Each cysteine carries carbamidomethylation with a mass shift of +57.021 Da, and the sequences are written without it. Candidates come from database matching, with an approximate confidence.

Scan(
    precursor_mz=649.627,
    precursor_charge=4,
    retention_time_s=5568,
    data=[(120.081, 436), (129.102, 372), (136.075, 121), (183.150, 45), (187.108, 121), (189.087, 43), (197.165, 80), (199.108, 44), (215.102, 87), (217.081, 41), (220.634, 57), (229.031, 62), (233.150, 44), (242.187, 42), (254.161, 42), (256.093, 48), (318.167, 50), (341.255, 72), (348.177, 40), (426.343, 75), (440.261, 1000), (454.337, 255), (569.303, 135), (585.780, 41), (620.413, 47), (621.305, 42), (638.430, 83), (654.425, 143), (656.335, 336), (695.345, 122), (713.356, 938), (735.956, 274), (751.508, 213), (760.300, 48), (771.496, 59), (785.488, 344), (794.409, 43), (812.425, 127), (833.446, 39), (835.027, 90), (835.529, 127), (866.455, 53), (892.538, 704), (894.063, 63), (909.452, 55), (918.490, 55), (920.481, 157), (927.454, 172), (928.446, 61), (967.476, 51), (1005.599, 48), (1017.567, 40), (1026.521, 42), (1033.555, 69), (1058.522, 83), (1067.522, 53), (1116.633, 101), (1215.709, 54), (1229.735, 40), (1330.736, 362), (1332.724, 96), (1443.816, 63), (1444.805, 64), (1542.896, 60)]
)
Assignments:
187.108,y2 +AP
440.261,y4 +PR
220.634,y4++
569.303,y5 +E
656.335,y6 +S
713.356,y7 +G
812.425,y8 +V
927.454,y9 +D
1026.521,y10 +V
866.455,y16++
242.187,b2 +KL
341.255,b3 +V
454.337,b4 +L
638.430,b6 +PS
751.508,b7 +L
654.425,b12++
735.956,b13++ +Y
785.488,b14++ +V
835.027,b15++ +V
892.538,b16++ +D
695.345,y7-H2O
348.177,y7-H2O++
794.409,y8-H2O
909.452,y9-H2O
620.413,b6-H2O
426.343,a4
189.087,int SE-CO
215.102,int VD
217.081,int SE
254.161,int PR
136.075,immonium Y
835.529,b15++ iso1
Likeliest peptide: KLVLPSLISSRIYVVDVGSEPRAP
Probability: 99%
Competing matches: nothing close
Mods: none; Monoisotopic mass: 2594.4796 Da; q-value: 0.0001; From protein: Methanethiol oxidase (SELENBP1, Q13228); Measured neutral mass: 2594.479 Da; Residues the ladder does not order: K1-L2, P5-S6, S9-I12, P21-R22, A23-P24

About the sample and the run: Source organism: Homo sapiens. Sample conditions: material: frontal cortex; clinical group: Alzheimer's disease. Proteins were digested with Lys-N. Instrument used: Orbitrap Eclipse. Fragmentation used: HCD.